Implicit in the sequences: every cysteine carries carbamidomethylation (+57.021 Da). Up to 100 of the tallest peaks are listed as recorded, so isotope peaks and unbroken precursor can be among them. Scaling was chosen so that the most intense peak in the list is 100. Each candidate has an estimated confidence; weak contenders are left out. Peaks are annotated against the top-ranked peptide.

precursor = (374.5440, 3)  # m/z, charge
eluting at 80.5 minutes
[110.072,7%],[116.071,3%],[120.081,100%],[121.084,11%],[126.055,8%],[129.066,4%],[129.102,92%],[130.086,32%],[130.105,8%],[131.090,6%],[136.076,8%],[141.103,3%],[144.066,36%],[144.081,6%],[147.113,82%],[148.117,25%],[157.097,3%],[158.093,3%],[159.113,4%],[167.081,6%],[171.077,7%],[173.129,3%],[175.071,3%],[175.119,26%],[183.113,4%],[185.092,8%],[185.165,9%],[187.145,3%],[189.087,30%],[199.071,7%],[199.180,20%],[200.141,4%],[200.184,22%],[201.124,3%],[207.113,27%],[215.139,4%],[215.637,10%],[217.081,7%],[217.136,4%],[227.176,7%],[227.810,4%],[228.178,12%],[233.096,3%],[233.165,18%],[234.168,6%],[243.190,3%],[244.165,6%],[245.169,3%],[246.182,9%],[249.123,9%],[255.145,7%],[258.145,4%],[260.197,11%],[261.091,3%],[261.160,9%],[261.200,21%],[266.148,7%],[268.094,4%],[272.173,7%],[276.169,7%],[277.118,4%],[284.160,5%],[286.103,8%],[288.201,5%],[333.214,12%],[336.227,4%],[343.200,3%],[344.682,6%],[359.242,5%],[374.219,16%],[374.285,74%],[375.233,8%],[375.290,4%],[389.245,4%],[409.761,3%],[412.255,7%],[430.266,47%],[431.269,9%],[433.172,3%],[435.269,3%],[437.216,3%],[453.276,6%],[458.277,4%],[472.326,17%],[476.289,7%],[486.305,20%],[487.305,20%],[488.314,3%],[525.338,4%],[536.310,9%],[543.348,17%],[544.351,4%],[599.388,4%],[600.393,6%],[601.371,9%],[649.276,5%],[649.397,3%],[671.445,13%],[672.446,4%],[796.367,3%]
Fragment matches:
* 147.113 = y1
* 246.182 = y2
* 333.214 = y3
* 430.266 = y4
* 215.637 = y4++
* 543.348 = y5
* 671.445 = y6
* 336.227 = y6++
* 409.761 = y7++
* 453.276 = y8++
* 217.081 = b2
* 129.102 = y1-H2O
* 130.086 = y1-NH3
* 412.255 = y4-H2O
* 525.338 = y5-H2O
* 199.071 = b2-H2O
* 286.103 = b3-H2O
* 433.172 = b4-H2O
* 189.087 = a2
* 266.148 = internal PSV-H2O
* 284.160 = internal PSV
* 476.289 = internal SFKL
* 486.305 = internal FKLP
* 120.081 = imm. F
* 121.084 = imm. F iso1
* 130.105 = y1-H2O iso1
* 131.090 = y1-NH3 iso1
* 148.117 = y1 iso1
* 431.269 = y4 iso1
* 544.351 = y5 iso1
* 672.446 = y6 iso1
Proposed peptide: DTSFKLPSVK (prob. 99%)
Chemical formula: C51H84N12O16 | Precursor mass error: -2.4 ppm | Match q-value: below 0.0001 | Taxon: Mus musculus | Precursor neutral mass: 1120.610 Da

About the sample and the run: The specimen is from Mus musculus. The digest was prepared with trypsin. The spectra come from Orbitrap Exploris 480, and fragmentation was by HCD.